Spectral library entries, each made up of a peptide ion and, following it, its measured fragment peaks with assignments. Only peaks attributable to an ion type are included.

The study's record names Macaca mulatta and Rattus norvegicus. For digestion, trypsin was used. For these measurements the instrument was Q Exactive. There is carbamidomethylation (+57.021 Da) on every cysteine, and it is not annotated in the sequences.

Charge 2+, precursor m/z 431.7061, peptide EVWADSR
60.045 10 immonium S
72.081 30 immonium V
84.045 21 immonium E-H2O
102.055 32 a1
159.091 89 immonium W
175.119 34 y1
201.123 62 a2
262.150 100 y2
309.138 31 y5-NH3^2
377.175 22 y3
448.214 38 y4
634.291 62 y5
Probability correct: 0.98

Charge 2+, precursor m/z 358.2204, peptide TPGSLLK
70.066 62 immonium P
74.060 40 a1
84.081 37 immonium K-NH3
86.097 100 immonium L/I
127.086 8 internal PG-CO
129.102 40 y1-H2O
130.086 20 y1-NH3
147.112 32 y1
155.080 5 internal PG
171.112 15 a2
199.106 7 b2
240.134 10 internal GSL-H2O
242.112 5 internal PGS
258.143 7 internal GSL
260.197 10 y2
298.691 2 y6-H2O^2
307.696 91 y6^2
355.195 18 internal PGSL
373.279 3 y3
460.311 6 y4
468.277 5 internal PGSLL
517.332 43 y5
614.381 18 y6
Probability correct: 0.99